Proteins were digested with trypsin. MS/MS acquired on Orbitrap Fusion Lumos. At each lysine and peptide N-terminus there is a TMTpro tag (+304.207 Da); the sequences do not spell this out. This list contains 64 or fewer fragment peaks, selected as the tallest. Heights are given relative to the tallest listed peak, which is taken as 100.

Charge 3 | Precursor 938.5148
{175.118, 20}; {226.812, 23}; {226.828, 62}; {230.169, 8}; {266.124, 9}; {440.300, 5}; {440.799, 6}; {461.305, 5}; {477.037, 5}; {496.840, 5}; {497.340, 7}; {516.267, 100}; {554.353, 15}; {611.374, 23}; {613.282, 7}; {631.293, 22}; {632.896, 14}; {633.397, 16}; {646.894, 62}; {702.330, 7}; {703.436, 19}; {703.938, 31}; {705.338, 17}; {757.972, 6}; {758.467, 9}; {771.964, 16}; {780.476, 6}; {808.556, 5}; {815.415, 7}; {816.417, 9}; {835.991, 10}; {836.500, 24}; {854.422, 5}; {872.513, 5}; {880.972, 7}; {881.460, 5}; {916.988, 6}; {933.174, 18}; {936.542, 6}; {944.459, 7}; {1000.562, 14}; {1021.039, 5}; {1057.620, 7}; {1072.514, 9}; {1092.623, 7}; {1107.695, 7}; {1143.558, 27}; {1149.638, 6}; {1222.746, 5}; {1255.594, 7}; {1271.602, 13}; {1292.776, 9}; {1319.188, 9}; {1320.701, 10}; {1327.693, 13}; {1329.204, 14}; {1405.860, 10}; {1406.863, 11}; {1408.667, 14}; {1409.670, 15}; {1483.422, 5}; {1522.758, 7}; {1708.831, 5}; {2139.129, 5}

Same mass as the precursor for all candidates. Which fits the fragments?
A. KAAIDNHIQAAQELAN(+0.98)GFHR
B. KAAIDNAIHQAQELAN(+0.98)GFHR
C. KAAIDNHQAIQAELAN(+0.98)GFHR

Pick B, KAAIDNAIHQAQELAN(+0.98)GFHR.

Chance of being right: 99%
What each peak is: y1+ 175.118, int HQ 266.124, b3++ 440.300, b3++ 13C 440.799, b4++ 496.840, y4+ 516.267, b5++ 554.353, b6++ 611.374, y5+ 631.293, b7++ 646.894, y6+ 702.330, b8++ 703.436, b8++ 13C 703.938, b9++ 771.964, b2+ 808.556, y7+ 815.415, b10++ 835.991, y8+ 944.459, y9+ 1072.514, b5+ 1107.695, y10+ 1143.558, b16++ 1149.638, y11+ 1271.602, b7+ 1292.776, b8+ 1405.860, b8+ 13C 1406.863, y12+ 1408.667, y12+ 13C 1409.670